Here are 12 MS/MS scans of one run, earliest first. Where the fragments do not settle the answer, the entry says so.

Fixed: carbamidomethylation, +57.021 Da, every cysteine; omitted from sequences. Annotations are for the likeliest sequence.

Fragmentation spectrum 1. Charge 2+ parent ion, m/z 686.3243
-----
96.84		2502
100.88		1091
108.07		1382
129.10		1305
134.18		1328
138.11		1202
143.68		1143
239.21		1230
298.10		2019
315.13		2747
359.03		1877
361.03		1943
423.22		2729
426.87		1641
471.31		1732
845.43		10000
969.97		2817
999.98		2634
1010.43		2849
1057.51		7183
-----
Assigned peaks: 845.43 -> y8 | 423.22 -> y8^2+ | 1057.51 -> y10 +PD | 315.13 -> b3 +QGE | 129.10 -> y1-H2O | 298.10 -> b3-NH3
Top candidate: QGEPDPESNSALK
Match confidence: 60%
Alternatives: other - 40%

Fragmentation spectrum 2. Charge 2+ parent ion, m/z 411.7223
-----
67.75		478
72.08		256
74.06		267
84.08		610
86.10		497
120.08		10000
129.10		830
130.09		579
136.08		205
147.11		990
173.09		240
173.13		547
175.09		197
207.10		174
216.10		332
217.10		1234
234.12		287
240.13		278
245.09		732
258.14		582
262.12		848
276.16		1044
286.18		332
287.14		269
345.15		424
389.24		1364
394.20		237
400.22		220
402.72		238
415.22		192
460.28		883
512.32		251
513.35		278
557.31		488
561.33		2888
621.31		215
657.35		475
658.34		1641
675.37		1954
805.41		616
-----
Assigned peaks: 147.11 -> y1 +K | 276.16 -> y2 +E | 389.24 -> y3 +L | 460.28 -> y4 +A | 561.33 -> y5 +T | 675.37 -> y6 +N | 262.12 -> b2 +FN | 129.10 -> y1-H2O | 130.09 -> y1-NH3 | 258.14 -> y2-H2O | 657.35 -> y6-H2O | 658.34 -> y6-NH3 | 245.09 -> b2-NH3 | 345.15 -> b3-H2O | 234.12 -> a2 | 402.72 -> precursor-H2O^2+ | 173.09 -> int TA | 216.10 -> int NT | 286.18 -> int TAL | 287.14 -> int NTA | 400.22 -> int NTAL | 415.22 -> int TALE | 74.06 -> immonium T | 84.08 -> immonium K-NH3 | 86.10 -> immonium L/I | 120.08 -> immonium F
Top candidate: FNTALEK
Match confidence: 99%
Alternatives: none

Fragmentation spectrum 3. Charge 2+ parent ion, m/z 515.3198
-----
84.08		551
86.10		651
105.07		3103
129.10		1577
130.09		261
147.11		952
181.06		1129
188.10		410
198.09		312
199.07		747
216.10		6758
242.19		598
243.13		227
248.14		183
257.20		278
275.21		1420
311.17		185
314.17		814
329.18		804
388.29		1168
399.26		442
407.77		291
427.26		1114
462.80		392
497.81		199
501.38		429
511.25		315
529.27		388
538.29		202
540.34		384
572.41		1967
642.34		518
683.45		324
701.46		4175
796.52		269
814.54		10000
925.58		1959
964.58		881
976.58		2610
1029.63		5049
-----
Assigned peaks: 147.11 -> y1 +K | 275.21 -> y2 +K | 388.29 -> y3 +I | 501.38 -> y4 +I | 572.41 -> y5 +A | 701.46 -> y6 +E | 814.54 -> y7 +L | 407.77 -> y7^2+ | 216.10 -> b2 +SQ | 329.18 -> b3 +L | 529.27 -> b5 +EA | 642.34 -> b6 +I | 129.10 -> y1-H2O | 130.09 -> y1-NH3 | 257.20 -> y2-H2O | 683.45 -> y6-H2O | 399.26 -> y7-NH3^2+ | 925.58 -> y8-NH3 | 462.80 -> y8-H2O^2+ | 198.09 -> b2-H2O | 199.07 -> b2-NH3 | 311.17 -> b3-H2O | 511.25 -> b5-H2O | 188.10 -> a2 | 1029.63 -> precursor | 242.19 -> int IK | 243.13 -> int LE | 314.17 -> int LEA | 427.26 -> int LEAI | 84.08 -> immonium K-NH3 | 86.10 -> immonium L/I
Top candidate: SQLEAIIKK
Match confidence: 99%
Alternatives: none

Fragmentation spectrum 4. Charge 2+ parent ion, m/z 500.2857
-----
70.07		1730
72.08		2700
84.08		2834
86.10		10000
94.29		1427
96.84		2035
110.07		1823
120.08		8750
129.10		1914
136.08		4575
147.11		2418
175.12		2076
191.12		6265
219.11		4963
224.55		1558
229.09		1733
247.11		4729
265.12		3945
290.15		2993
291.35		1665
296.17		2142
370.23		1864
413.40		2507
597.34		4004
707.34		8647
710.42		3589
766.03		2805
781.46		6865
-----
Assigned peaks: 147.11 -> y1 +K | 597.34 -> y5 | 710.42 -> y6 +L | 781.46 -> y7 +A | 219.11 -> b2 +FA | 290.15 -> b3 +A | 129.10 -> y1-H2O | 191.12 -> a2 | 84.08 -> immonium K-NH3 | 86.10 -> immonium L/I | 110.07 -> immonium H | 120.08 -> immonium F
Top candidate: FAALLEAHK
Match confidence: 95%
Alternatives: none

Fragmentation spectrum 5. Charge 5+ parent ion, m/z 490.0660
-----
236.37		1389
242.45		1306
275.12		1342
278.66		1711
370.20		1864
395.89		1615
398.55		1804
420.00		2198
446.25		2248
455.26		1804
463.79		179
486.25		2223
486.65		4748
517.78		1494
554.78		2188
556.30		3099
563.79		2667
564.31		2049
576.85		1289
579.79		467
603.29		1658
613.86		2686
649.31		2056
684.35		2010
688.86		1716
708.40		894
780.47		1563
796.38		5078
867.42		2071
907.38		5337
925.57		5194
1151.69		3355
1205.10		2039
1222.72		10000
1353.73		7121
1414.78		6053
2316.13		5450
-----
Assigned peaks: 925.57 -> y8 | 564.31 -> y10^2+ +SD | 613.86 -> y11^2+ +V | 1414.78 -> y13 +ST | 275.12 -> b2 +HH | 556.30 -> b5 +IPA | 278.66 -> b5^2+ | 370.20 -> b3-H2O
Top candidate: HHIPAIFSESTVSDKPARQVAR
Match confidence: 90%
Alternatives: none

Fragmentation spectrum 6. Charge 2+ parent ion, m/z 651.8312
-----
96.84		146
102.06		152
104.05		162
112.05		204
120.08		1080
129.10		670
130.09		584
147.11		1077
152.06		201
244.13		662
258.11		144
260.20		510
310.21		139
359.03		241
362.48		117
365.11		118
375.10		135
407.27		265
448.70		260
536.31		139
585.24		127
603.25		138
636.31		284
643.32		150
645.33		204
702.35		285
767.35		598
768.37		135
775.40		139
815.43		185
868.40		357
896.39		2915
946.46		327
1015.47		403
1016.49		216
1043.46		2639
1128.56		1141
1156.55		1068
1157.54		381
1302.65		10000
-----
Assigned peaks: 147.11 -> y1 +K | 260.20 -> y2 +L | 407.27 -> y3 +F | 536.31 -> y4 +E | 636.31 -> b6 | 767.35 -> b7 +M | 896.39 -> b8 +E | 448.70 -> b8^2+ | 1043.46 -> b9 +F | 1156.55 -> b10 +L | 129.10 -> y1-H2O | 130.09 -> y1-NH3 | 868.40 -> a8 | 1015.47 -> a9 | 643.32 -> precursor-NH3^2+ | 1302.65 -> precursor | 102.06 -> immonium E | 104.05 -> immonium M | 120.08 -> immonium F
Top candidate: GRASYTMEFLK
Match confidence: 99%
Alternatives: none

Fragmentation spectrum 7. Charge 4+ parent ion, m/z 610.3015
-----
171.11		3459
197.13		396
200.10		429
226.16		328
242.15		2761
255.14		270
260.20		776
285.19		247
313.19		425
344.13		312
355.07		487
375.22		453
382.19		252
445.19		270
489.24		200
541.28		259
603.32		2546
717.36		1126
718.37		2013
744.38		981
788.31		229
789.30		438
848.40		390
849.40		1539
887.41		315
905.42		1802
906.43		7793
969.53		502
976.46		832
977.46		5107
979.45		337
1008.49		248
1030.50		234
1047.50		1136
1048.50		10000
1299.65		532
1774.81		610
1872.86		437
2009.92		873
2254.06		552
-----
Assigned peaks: 744.38 -> y8 | 969.53 -> y10 +PK | 1299.65 -> y13 +SDQ | 887.41 -> y18^2+ | 1872.86 -> y19 +V | 2009.92 -> y20 +H | 2254.06 -> y22 +MI | 1008.49 -> b10 | 1774.81 -> b17-NH3
Top candidate: ALMIHVGGDNMSDQPKPLGGGGMR
Match confidence: 90%
Alternatives: none
Likely also present: AVAAGMNPMDLK [z=2] - 171.11 -> b2 | 242.15 -> b3 | 260.20 -> y2 | 313.19 -> b4 | 375.22 -> y3 | 603.32 -> y5 | 717.36 -> y6 | 848.40 -> y7 | 905.42 -> y8 | 976.46 -> y9 | 1047.50 -> y10

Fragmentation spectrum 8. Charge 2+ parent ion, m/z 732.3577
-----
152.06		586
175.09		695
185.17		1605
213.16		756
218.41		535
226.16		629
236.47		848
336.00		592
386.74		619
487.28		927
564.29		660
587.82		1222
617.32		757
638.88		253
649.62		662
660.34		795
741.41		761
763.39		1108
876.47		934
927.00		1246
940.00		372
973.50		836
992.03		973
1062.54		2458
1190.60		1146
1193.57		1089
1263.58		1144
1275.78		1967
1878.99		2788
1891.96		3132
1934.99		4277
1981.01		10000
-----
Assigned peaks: 763.39 -> y7 | 876.47 -> y8 +I | 1062.54 -> y10 +AD | 1190.60 -> y12 +GA | 973.50 -> y9-H2O | 175.09 -> a2
Top candidate: AMAGAADIAQFNGAR
Match confidence: 90%
Alternatives: none

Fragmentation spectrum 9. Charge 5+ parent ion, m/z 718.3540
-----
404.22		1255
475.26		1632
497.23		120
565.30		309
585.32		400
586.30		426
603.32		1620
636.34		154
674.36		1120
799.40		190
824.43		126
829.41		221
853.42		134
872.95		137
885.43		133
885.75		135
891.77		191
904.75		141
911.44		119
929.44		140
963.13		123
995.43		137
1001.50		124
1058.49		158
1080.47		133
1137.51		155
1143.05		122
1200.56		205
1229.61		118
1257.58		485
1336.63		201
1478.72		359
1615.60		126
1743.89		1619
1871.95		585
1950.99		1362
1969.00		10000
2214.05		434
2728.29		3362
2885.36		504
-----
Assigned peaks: 404.22 -> y4 | 475.26 -> y5 +A | 603.32 -> y6 +Q | 674.36 -> y7 +A | 1478.72 -> b14 | 2728.29 -> b26 | 586.30 -> y6-NH3 | 497.23 -> b5-H2O
Top candidate: TLNDAVEVKHADNALTFGPRDGYADGWAQAGTAR
Match confidence: 60%
Alternatives: other - 40%

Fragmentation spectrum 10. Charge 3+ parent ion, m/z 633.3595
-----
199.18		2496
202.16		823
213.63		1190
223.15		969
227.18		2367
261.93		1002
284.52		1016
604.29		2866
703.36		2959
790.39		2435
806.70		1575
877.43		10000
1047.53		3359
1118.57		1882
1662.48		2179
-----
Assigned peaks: 604.29 -> y5 | 703.36 -> y6 +V | 790.39 -> y7 +S | 877.43 -> y8 +S | 1047.53 -> y10 +GI | 1118.57 -> y11 +A | 227.18 -> b2 +IL | 199.18 -> a2
Top candidate: ILVAVGNIAGISSVDDQVK
Match confidence: 90%
Alternatives: none

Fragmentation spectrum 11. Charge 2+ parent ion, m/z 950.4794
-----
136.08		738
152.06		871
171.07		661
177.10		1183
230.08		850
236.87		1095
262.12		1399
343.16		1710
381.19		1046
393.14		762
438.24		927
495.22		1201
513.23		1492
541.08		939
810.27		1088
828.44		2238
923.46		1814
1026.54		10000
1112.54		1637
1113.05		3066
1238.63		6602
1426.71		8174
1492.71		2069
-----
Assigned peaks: 828.44 -> y6 | 1026.54 -> y8 +PT | 1238.63 -> y10 +PD | 1426.71 -> y12 +ST | 343.16 -> b4-H2O | 136.08 -> immonium Y
Top candidate: ASTTISTPDPTPFVRYF
Match confidence: 90%
Alternatives: none

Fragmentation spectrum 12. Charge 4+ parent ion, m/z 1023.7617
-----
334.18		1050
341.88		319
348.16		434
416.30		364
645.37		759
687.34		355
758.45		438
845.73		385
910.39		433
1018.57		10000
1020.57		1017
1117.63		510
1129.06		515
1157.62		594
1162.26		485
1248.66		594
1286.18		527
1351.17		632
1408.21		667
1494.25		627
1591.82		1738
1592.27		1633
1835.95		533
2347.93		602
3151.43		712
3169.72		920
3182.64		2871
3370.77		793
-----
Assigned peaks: 416.30 -> y3 +KIR | 645.37 -> y6 +GGD | 758.45 -> y7 +L | 1018.57 -> y9 +PY | 1117.63 -> y10 +V | 1248.66 -> y11 +M | 1351.17 -> y25^2+ | 3182.64 -> y30 | 1591.82 -> y30^2+ | 334.18 -> b3 +YVA | 910.39 -> b9 | 348.16 -> int AFE
Top candidate: YVAFEGGGEPVTALMGNHVQVVSGDLSEMVPYLGGDKIR
Match confidence: 60%
Alternatives: other - 40%

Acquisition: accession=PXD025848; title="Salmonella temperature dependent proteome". The origin of the sample is Salmonella enterica subsp. enterica serovar Typhimurium str. 14028S. The study examines how Salmonella Typhimurium adapts its proteome to growth outside the host, combining nutrient-rich (LB) or minimal (PCN) medium with growth temperatures from 8 °C to 37 °C. Whole-cell lysates of wild-type cultures at late-log phase were analysed by label-free quantification, with three biological replicates per condition. Each lower temperature was compared with 37 °C in the same medium. The sample: strain: 14028s (NCTC 12023); genotype: wild type; material: whole cell lysate; treatment: growth temperature 20 °C; medium: LB medium. Digestion: trypsin. Instrument used: Q Exactive.